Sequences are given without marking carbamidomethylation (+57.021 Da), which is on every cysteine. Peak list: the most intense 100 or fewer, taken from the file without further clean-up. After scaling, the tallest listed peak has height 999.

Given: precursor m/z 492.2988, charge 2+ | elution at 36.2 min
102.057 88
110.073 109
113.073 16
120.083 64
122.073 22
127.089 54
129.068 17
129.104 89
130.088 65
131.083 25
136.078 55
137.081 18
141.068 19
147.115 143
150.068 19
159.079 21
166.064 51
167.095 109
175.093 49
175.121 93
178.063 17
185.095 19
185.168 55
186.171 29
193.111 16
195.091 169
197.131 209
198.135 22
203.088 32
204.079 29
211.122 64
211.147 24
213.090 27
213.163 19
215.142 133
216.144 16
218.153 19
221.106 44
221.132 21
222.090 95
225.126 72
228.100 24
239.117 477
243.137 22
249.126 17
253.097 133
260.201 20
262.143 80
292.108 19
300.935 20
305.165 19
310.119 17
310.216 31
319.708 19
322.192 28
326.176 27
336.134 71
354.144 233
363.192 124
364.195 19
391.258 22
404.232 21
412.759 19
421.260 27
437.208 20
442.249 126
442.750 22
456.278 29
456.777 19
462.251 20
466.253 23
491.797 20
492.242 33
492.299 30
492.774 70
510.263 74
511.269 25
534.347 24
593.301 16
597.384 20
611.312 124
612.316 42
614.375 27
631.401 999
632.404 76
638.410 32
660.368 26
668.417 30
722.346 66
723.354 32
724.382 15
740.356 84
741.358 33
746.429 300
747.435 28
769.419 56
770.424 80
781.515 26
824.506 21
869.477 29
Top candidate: AMLAHSIIK
How sure: 0.90
Mods: none; Elemental formula: C44H78N12O11S; Calculated monoisotopic mass: 982.5634 Da; Precursor mass error: +20.0 ppm; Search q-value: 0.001; Protein match: 1-deoxy-D-xylulose 5-phosphate reductoisomerase (dxr, A0A2X0S552); Location: 349-357; Precursor neutral mass: 982.583 Da
Annotated peaks: 147.115 is y1 | 260.201 is y2 | 597.384 is y5 | 668.417 is y6 | 391.258 is y7 2+ | 203.088 is b2 | 611.312 is b6 | 129.104 is y1-H2O | 130.088 is y1-NH3 | 593.301 is b6-H2O | 175.093 is a2 | 492.299 is precursor 2+ | 110.073 is immonium H | 612.316 is b6 13C
Looks chimeric with: THDPIVFR, charge 2, m/z 492.77; its peaks: 175.121 is y1 | 239.117 is b2 | 322.192 is y2 | 354.144 is b3 | 421.260 is y3 | 534.347 is y4 | 631.401 is y5 | 746.429 is y6

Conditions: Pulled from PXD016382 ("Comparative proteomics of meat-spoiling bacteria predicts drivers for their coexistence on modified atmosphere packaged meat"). Experimental condition: material: bacterial cells; medium: meat simulation medium; time: exponential growth phase. Enzymatic digestion was performed using trypsin. Spectra were recorded on Q Exactive HF-X using HCD fragmentation.